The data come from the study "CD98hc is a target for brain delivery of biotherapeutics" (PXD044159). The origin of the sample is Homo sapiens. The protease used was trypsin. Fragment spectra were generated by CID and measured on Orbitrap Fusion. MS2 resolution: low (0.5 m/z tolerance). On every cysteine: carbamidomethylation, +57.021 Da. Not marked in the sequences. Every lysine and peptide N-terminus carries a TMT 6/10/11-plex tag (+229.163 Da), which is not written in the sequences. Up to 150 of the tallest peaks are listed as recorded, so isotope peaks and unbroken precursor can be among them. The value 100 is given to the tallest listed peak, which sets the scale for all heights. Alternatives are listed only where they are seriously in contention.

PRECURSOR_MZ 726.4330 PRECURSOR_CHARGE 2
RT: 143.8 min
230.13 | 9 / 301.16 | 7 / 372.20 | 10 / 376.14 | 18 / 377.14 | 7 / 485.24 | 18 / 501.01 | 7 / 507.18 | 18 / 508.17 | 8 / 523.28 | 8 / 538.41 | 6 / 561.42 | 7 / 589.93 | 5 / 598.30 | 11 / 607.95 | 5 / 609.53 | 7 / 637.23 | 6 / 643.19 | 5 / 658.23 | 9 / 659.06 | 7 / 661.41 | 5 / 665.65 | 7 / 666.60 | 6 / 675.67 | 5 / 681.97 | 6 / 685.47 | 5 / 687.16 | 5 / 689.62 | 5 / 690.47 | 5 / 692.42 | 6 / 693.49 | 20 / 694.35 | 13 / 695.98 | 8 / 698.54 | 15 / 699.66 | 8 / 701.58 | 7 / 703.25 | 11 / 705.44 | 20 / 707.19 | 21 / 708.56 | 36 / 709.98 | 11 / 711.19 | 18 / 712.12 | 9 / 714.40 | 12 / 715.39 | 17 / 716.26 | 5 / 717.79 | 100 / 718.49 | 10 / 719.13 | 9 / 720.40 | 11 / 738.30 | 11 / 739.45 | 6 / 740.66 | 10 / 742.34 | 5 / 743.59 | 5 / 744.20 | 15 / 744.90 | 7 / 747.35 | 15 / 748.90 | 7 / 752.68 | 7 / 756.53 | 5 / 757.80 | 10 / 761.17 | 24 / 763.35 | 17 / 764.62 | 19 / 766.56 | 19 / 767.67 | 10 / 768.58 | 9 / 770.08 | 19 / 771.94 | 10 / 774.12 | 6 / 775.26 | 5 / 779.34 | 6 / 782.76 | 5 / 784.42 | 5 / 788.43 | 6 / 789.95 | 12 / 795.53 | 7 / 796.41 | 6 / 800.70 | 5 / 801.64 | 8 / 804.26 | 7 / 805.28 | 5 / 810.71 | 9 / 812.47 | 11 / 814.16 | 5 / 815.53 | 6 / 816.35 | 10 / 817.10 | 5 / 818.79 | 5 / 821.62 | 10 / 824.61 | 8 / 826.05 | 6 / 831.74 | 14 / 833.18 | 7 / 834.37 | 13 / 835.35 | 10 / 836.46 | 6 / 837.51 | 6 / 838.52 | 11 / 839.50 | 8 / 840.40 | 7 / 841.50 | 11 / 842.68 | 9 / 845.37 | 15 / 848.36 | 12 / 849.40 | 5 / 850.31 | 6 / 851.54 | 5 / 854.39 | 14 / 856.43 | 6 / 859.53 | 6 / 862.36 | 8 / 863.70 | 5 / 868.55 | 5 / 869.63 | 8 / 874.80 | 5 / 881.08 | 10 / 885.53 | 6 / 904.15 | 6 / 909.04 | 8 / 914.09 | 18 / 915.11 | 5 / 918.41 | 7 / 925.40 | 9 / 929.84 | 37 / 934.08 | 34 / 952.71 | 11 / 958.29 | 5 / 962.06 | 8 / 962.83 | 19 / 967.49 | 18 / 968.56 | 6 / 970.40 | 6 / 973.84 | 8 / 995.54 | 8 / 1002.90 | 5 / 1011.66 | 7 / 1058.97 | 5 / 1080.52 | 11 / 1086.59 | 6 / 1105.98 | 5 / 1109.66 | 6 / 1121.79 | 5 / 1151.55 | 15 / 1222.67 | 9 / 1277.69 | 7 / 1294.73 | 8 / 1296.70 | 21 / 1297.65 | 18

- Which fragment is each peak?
  301.16 = b1 | 372.20 = b2 | 485.24 = b3 or y3 | 598.30 = b4 | 693.49 = b5-H2O | 717.79 = precursor-H2O++ | 854.39 = y6 | 967.49 = y7 or b7 | 1080.52 = y8 | 1151.55 = y9 | 1277.69 = b9

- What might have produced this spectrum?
  AALIIQQYFR (0.99)

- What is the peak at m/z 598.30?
  Peak at m/z 598.30, assigned b4: the first 4 residues (AALI), charge 1+.

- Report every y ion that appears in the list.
  y6, y8 and y9.

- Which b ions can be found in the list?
  b1, b2, b4 and b9.

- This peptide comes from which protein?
  Unconventional myosin-Vc (MYO5C, Q9NQX4), residues 782 to 791.